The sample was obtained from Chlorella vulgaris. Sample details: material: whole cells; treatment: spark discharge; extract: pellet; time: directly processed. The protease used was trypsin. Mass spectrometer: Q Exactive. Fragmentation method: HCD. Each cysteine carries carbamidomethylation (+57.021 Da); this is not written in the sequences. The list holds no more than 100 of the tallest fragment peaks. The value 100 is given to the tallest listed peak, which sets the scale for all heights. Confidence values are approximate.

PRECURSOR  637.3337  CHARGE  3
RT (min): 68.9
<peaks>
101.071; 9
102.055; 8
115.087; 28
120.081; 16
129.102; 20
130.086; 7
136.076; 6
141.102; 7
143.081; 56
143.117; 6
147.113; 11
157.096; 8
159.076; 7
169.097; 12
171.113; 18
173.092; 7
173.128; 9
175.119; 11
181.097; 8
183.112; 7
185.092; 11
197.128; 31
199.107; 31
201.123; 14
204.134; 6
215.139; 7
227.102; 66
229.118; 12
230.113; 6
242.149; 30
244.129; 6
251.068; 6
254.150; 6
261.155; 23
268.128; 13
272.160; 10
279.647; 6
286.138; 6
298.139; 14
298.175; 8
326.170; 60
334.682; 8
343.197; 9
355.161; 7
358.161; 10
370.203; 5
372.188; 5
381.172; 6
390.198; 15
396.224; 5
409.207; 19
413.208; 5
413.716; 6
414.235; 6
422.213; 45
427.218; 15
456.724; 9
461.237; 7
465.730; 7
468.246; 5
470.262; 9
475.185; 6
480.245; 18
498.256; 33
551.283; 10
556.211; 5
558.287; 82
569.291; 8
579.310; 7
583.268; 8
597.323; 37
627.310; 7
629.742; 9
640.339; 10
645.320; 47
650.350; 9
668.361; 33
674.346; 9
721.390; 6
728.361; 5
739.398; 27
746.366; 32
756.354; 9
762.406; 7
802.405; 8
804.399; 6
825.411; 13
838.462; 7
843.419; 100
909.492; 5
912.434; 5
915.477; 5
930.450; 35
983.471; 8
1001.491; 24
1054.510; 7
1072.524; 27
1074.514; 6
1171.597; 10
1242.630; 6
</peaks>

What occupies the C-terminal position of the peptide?
It is lysine (K).

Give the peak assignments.
imm(E) 102.06, a2 115.09, y1-H2O 129.10, y1-NH3 130.09, internal PA-CO 141.10, b2 143.08, internal AV-CO 143.12, y1 147.11, internal SP-CO 157.10, internal AS 159.08, internal PA 169.10, internal AV 171.11, internal TA 173.09, internal VT-CO 173.13, internal PT-H2O 181.10, internal VT-H2O 183.11, internal SP 185.09, internal VP 197.13, internal PT 199.11, internal VT 201.12, y2 204.13, internal PE 227.10, internal EV 229.12, internal AAS 230.11, b3 242.15, y3-NH3 244.13, internal VTA-H2O 254.15, y3 261.16, internal SPT-H2O 268.13, internal VTA 272.16, y6++ 279.65, internal SPT 286.14, internal PAE 298.14, internal VPE 326.17, internal TAVA 343.20, internal PAEG 355.16, y4-H2O 372.19, y4 390.20, y9-H2O++ 413.21, y9++ 422.21, internal PEVT 427.22, y10-H2O++ 456.72, y5 461.24, y10++ 465.73, b5 468.25, internal PEVTA 498.26, y6 558.29, internal PTSPAE 583.27, internal PEVTAV 597.32, y7-H2O 627.31, y7 645.32, b7-H2O 650.35, b7 668.36, b8-H2O 721.39, y8-H2O 728.36, b8 739.40, y8 746.37, y9-H2O 825.41, b9 838.46, y9 843.42, y10-H2O 912.43, y10 930.45, y11-H2O 983.47, y11 1001.49, y12-H2O 1054.51, y12 1072.52, y13 1171.60, y14 1242.63

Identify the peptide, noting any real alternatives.
AAVPEVTAVAASPTSPAEGGK, probability 95%

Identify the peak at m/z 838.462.
Ion: b9. m/z: 838.462. Corresponds to the first 9 residues (AAVPEVTAV), charge 1+.